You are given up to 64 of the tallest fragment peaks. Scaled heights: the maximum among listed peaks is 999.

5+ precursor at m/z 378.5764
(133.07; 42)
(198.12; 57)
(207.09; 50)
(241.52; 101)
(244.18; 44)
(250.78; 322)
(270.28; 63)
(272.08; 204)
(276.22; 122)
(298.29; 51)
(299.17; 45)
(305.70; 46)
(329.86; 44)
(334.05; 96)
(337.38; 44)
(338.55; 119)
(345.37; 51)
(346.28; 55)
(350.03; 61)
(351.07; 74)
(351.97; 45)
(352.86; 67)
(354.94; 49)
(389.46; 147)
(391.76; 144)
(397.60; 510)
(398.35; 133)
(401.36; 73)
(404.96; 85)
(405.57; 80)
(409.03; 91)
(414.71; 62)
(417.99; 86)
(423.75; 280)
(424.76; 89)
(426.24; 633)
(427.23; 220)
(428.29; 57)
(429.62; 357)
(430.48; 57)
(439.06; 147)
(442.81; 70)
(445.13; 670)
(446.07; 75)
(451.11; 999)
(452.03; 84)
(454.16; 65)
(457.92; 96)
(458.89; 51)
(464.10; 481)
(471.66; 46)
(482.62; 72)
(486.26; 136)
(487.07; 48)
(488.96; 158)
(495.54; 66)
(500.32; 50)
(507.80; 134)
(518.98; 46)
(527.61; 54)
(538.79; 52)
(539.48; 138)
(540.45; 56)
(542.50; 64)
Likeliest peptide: (+27.99)-SRPGLC(+57.02)HM(+15.99)YKDSHTR (likely); else S(+27.99)RPGLC(+57.02)HM(+15.99)YKDSHTR (long shot)
Too few site-determining ions to place the modification firmly.
Fragment assignments for the first candidate: 276.22 y2 +TR; 500.32 y4 +SH; 250.78 y4++; 397.60 y9+++; 451.11 y10+++ +C(+57.02); 507.80 y12+++ +GL; 272.08 b2 +(+27.99)-SR; 426.24 b4 +PG; 539.48 b5 +L; 464.10 b11+++; 244.18 a2; 427.23 b4 iso1; 540.45 b5 iso1

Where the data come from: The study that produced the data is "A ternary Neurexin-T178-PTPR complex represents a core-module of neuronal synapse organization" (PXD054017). Species in the dataset: Mus musculus and Rattus norvegicus. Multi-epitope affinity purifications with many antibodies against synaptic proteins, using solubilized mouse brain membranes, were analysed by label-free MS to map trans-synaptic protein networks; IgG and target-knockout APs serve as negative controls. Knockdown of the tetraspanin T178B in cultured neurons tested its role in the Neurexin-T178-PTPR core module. Experimental condition: material: brain membrane fraction; treatment: affinity purification with anti-GRM4; method: Orbitrap Elite, CID top10. Protease for the digest: trypsin. Acquired with CID fragmentation. Fragment tolerance: 0.5 m/z.